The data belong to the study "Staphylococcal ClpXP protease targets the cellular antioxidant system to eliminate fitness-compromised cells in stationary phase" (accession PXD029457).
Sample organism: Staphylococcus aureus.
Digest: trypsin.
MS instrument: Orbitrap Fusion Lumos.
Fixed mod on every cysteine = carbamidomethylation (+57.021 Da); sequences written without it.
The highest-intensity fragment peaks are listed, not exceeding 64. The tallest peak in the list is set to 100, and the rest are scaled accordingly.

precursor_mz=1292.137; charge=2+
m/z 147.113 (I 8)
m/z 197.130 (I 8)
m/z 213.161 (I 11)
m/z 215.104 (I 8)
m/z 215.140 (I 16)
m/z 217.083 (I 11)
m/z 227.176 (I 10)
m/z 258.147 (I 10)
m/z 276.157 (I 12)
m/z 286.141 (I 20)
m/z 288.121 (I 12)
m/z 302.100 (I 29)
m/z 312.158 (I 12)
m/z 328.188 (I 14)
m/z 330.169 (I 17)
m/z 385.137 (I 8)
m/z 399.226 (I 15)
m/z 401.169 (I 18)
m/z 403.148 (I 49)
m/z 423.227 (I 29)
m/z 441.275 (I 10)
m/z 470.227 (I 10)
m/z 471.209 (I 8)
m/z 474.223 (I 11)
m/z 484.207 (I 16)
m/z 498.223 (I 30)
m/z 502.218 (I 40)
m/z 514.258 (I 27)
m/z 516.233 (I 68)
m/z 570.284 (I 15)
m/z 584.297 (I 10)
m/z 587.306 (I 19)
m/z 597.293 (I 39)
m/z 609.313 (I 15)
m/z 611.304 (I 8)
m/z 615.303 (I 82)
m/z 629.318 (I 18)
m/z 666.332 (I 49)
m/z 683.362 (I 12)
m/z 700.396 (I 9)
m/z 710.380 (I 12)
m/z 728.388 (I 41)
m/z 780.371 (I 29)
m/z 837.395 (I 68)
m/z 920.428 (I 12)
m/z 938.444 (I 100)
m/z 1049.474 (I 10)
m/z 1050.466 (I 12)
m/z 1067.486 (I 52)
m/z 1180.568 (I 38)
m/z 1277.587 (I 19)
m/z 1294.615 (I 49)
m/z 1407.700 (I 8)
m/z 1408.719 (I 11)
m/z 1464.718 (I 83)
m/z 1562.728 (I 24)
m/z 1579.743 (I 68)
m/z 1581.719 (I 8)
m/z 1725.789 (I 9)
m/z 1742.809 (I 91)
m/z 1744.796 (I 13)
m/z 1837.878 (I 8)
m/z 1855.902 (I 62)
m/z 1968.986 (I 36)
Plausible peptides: {"LTDADVILYN[+0.9840]GLNLETGNGWFEK": "firm, 99%"}
Calculated mass: 2582.2540 Da; Backbone bonds with an ion: 20 of 22; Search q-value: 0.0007; Order not fixed by the main ion series: L1-T2, A4-D5
Explained peaks:
ion	m/z
y1+	147.113
b2-H2O+	197.130
int(VI)	213.161
int(DV)	215.104
b2+	215.140
int(TD)	217.083
int(IL)	227.176
y2-H2O+	258.147
y2+	276.157
int(ADV)	286.141
int(TDA)	288.121
int(DAD)	302.100
b3-H2O+	312.158
int(DVI)	328.188
b3+	330.169
int(ADVI)	399.226
int(DADV)	401.169
int(TDAD)	403.148
y3+	423.227
int(DVIL)	441.275
b5-H2O+	498.223
b5+	516.233
a6+	587.306
b6-H2O+	597.293
y4+	609.313
b6+	615.303
y5+	666.332
a7+	700.396
b7-H2O+	710.380
b7+	728.388
y6+	780.371
y7+	837.395
y8-H2O+	920.428
y8+	938.444
y9-H2O+	1049.474
y9-NH3+	1050.466
y9+	1067.486
y10+	1180.568
y11-NH3+	1277.587
y11+	1294.615
y12+	1407.700
y13+	1464.718
y14-NH3+	1562.728
y14+	1579.743
y15-NH3+	1725.789
y15+	1742.809
y16-H2O+	1837.878
y16+	1855.902
y17+	1968.986